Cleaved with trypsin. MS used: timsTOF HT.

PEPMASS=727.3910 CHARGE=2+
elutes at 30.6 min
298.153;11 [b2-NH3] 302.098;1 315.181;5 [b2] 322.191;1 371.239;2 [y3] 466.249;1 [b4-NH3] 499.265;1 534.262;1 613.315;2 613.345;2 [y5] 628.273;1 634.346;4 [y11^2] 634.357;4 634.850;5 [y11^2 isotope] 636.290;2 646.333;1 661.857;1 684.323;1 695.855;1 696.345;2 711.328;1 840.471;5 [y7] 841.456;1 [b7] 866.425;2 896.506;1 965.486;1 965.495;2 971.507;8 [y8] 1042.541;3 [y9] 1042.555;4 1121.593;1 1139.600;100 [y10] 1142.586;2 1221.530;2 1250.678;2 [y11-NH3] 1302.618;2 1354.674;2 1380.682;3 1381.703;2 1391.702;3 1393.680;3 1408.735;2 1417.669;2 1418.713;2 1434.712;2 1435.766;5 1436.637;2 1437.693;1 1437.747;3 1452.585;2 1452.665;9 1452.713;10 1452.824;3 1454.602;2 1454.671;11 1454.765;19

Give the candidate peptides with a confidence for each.
WKPAMINNQPVR [0.99]

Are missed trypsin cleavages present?
Zero missed sites.